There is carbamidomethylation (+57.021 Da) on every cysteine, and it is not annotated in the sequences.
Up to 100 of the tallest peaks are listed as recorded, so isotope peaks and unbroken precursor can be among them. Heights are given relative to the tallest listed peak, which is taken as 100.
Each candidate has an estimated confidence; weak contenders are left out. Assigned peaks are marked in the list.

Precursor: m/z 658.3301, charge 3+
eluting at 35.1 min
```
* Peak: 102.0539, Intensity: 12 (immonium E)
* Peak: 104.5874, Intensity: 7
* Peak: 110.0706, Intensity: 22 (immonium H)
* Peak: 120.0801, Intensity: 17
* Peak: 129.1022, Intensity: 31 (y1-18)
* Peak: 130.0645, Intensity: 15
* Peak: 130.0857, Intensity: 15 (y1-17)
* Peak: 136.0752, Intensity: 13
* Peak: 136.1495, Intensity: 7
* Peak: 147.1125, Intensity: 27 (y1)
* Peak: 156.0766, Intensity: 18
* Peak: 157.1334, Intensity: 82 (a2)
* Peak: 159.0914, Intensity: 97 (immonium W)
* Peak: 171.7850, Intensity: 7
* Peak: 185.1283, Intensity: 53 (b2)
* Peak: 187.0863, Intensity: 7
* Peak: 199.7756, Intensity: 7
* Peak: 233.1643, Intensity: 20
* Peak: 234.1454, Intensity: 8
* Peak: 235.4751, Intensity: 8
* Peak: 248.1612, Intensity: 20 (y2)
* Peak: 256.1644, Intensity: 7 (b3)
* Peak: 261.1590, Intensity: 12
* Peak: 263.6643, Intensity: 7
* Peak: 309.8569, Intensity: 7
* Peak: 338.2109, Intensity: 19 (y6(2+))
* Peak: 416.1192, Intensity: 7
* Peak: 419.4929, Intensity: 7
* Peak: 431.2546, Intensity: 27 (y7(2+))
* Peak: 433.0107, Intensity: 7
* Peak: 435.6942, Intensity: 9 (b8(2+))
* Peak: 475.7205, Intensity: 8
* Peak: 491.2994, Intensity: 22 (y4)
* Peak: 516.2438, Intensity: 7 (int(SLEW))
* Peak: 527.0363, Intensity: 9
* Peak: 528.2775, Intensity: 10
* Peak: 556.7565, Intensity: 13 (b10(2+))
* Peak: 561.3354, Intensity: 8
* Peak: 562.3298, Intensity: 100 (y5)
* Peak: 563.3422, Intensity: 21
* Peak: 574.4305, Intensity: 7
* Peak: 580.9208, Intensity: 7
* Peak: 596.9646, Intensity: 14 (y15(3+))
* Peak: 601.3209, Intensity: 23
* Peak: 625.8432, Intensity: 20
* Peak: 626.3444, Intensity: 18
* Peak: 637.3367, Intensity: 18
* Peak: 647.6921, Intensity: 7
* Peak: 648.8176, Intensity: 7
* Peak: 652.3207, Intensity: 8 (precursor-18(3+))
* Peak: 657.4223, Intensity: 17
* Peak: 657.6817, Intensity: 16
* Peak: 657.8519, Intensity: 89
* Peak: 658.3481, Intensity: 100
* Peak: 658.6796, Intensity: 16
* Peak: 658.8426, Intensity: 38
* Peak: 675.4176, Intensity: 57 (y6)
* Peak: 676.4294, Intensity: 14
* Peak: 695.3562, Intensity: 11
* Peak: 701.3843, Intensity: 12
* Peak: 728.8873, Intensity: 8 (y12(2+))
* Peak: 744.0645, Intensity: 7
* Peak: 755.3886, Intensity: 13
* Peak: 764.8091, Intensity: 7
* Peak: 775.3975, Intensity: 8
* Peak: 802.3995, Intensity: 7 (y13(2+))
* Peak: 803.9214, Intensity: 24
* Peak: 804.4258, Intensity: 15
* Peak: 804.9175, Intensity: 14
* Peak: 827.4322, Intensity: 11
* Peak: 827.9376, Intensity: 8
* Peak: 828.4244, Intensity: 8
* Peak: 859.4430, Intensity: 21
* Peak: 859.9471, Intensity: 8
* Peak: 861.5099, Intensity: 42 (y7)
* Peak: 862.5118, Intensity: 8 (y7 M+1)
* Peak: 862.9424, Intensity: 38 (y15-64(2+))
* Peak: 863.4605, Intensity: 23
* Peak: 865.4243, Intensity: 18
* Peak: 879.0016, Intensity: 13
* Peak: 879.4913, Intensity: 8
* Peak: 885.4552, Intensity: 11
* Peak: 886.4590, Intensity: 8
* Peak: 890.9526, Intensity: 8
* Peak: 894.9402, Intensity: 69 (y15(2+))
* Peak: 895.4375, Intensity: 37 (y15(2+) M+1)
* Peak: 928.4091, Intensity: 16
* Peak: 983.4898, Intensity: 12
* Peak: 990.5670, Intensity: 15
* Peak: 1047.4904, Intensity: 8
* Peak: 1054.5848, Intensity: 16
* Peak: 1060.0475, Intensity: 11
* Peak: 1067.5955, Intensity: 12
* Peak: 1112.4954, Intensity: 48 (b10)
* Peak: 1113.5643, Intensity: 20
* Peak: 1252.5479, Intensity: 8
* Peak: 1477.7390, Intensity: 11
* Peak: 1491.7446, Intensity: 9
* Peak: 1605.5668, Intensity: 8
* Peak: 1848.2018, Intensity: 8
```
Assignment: ALANM[+15.9949]HESLEWLASRTK, very strong
Chemical formula: C85H137N25O27S; Calculated mass: 1971.9836 Da; Mass error: -7.7 ppm; Share of listed intensity explained: 46%; Backbone bonds with an ion: 11 of 16; Protein: Exocyst complex component 4 (EXOC4, Q96A65); Residues: 709-725

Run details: The sample was obtained from Homo sapiens. Proteolysis: trypsin. MS/MS fragmentation: HCD.